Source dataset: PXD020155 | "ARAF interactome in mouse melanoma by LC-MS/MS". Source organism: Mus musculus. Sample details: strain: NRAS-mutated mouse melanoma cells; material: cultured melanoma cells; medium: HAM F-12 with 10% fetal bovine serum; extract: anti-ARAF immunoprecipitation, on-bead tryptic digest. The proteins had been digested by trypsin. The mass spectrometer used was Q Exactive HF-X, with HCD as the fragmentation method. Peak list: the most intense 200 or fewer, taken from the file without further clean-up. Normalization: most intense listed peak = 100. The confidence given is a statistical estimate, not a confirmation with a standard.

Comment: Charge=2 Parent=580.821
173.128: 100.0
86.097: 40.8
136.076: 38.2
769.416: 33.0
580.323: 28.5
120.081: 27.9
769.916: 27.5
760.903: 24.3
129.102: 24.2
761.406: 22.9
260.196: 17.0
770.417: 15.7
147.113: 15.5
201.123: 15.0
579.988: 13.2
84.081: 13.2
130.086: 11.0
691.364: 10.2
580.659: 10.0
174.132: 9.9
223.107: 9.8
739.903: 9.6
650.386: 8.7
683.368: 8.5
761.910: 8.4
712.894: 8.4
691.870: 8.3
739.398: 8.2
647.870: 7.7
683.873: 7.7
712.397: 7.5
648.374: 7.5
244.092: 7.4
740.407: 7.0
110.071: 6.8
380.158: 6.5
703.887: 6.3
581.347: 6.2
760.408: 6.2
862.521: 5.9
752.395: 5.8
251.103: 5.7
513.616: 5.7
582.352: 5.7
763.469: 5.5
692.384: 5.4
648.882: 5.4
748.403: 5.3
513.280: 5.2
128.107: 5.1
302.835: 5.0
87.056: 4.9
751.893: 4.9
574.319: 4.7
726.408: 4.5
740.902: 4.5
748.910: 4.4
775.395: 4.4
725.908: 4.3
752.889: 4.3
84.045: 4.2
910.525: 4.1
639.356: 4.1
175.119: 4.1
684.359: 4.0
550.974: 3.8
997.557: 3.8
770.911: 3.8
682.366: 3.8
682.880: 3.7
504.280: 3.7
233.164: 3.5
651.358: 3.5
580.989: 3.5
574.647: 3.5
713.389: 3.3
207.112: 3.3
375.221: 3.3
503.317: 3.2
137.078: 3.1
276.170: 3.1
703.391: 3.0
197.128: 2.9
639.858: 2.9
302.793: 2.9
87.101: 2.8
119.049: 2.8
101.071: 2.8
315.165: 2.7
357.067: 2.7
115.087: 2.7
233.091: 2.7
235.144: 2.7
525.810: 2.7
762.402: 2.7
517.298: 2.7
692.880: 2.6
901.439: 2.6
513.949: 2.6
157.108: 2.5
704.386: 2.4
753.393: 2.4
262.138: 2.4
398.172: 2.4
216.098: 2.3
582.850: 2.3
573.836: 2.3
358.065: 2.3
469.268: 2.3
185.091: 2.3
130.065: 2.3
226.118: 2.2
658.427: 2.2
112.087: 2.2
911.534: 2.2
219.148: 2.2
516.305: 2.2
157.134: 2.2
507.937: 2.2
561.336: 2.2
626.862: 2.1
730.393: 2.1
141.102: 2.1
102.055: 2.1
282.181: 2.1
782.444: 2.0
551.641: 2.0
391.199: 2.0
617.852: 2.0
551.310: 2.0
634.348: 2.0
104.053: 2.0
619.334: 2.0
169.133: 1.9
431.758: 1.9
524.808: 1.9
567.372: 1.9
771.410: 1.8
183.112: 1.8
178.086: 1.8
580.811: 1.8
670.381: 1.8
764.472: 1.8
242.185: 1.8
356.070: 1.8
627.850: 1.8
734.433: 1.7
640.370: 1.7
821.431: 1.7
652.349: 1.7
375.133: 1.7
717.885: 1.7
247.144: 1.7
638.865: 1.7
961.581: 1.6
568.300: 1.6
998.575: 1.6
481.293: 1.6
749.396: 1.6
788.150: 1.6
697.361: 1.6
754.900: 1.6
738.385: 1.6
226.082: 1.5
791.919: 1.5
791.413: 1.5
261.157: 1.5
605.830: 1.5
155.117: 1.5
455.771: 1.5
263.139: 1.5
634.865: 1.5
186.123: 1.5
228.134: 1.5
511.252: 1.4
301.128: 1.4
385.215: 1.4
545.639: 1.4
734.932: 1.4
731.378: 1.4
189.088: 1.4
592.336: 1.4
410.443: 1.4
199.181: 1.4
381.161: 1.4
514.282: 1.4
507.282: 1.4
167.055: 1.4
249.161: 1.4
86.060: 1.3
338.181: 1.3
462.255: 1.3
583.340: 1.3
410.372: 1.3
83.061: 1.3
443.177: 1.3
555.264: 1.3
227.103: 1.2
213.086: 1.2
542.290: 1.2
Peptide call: YSFLFKDLK [0.99]
Molecular formula: C58H85N11O14
Share of listed intensity explained: 25%
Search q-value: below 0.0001
Source protein: C3H1-type domain-containing protein (Zc3h7a, Q3UBH9)
Protein positions: 962-970
Protein's organism: Mus musculus
Assignments: y(1) 147.113, y(2) 260.196, y(3) 375.221, y(4) 503.317, y(5) 650.386, y(6) 763.469, y(7) 910.525, y(7)++ 455.771, y(8) 997.557, b(2) 251.103, b(3) 398.172, b(4) 511.252, b(7) 901.439, y(1)-H2O 129.102, y(1)-NH3 130.086, y(2)-H2O 242.185, b(2)-H2O 233.091, b(3)-H2O 380.158, a(2) 223.107, int FKD 391.199, int LFKD 504.280, Imm-K-NH3 84.081, Imm-L/I 86.097, Imm-F 120.081, Imm-Y 136.076, Imm-L/I 13C 87.101, Imm-Y 13C 137.078, b(3)-H2O 13C 381.161, y(6) 13C 764.472, y(7) 13C 911.534